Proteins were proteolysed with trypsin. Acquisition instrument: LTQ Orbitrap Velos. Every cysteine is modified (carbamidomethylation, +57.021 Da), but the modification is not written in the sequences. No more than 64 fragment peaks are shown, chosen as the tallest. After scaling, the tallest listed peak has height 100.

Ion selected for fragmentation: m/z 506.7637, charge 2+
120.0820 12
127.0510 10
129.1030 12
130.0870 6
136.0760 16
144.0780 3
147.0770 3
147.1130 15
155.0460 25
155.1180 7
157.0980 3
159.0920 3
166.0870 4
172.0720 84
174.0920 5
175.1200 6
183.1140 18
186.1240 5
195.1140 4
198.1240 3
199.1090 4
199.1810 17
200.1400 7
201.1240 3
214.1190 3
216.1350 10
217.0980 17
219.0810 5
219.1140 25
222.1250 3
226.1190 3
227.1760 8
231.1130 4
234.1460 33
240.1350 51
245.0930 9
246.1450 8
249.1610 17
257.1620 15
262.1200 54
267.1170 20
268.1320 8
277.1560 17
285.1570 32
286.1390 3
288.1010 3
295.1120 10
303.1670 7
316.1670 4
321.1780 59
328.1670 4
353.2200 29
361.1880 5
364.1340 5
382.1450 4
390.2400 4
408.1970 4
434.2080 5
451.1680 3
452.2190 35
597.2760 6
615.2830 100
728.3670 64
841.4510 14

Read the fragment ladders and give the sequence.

The precursor has m/z 506.7637 and charge 2+, which gives a neutral mass of 1011.513 Da.

y series, C-terminal residue first, counted from water plus a proton (19.018):
y1 147.1130: +128.0952 = K
y2 234.1460: +87.0330 = S
y3 321.1780: +87.0320 = S
y4 452.2190: +131.0410 = M
y5 615.2830: +163.0640 = Y
y6 728.3670: +113.0840 = L/I
y7 841.4510: +113.0840 = L/I
From the last y ion to the intact peptide (MH+): 171.07 = a gap that may be G + N (this step gives no order)

The b series goes from the N-terminus, and its starting value is a proton (1.007):
b2 172.0720: +171.0647 = a gap that may be G + N (this step gives no order)
b3 285.1570: +113.0850 = L/I

So far the sequence reads [gap 171.0647]LLYMSSK, with masses in place of the unread parts. Leu and Ile weigh the same, so both are written L.

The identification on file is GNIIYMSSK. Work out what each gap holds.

- GN: calculated 171.064, observed 171.0647
Calculated mass 1011.506 Da; observed 1011.513 Da.

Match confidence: almost certain
Peak labels: 615.2830 -> y5, 172.0720 -> b2, 728.3670 -> y6, 321.1780 -> y3, 452.2190 -> y4, 234.1460 -> y2, 285.1570 -> b3, 155.0460 -> b2-NH3, 267.1170 -> internal-YM-CO, 277.1560 -> internal-IY, 199.1810 -> internal-II-CO, 249.1610 -> internal-IY-CO, 136.0760 -> immonium Y, 257.1620 -> a3, 147.1130 -> y1, 841.4510 -> y7, 129.1030 -> y1-H2O, 295.1120 -> internal-YM, 216.1350 -> y2-H2O, 227.1760 -> internal-II, 268.1320 -> b3-NH3, 303.1670 -> y3-H2O, 597.2760 -> y5-H2O, 130.0870 -> y1-NH3, 219.0810 -> internal-MS, 364.1340 -> internal-YMS-H2O, 434.2080 -> y4-H2O, 382.1450 -> internal-YMS, 408.1970 -> internal-IYM, 390.2400 -> internal-IIY, 144.0780 -> a2